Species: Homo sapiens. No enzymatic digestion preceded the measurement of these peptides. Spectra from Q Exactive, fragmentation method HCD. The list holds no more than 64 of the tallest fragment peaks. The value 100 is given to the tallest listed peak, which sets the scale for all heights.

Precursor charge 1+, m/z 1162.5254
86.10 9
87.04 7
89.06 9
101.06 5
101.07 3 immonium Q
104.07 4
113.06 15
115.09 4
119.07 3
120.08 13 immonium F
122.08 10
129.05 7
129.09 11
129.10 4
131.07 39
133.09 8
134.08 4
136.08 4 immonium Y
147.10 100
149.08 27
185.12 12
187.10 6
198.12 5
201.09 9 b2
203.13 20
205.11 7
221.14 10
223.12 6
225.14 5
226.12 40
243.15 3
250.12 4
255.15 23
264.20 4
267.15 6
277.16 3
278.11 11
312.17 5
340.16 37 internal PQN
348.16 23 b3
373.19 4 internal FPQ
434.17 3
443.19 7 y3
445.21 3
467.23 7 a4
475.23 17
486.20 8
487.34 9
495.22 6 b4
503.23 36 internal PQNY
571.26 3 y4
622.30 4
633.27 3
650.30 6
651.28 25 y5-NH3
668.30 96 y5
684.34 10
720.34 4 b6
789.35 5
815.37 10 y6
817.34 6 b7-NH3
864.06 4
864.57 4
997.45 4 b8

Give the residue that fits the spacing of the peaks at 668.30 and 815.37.
Subtraction gives 147.07, which matches the residue mass of phenylalanine (F) (147.07).

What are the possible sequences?
  AEFFPQNYF (prob. 99%)

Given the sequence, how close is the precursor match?
Theoretical m/z 1162.5204; mass error +4.3 ppm.

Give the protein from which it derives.
Telomere length regulation protein TEL2 homolog (TELO2, Q9Y4R8), residues 177 to 185.

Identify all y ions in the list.
y3, y4, y5 and y6.

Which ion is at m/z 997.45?
The signal at m/z 997.45 corresponds to b8, namely the first 8 residues (AEFFPQNY), charge 1+.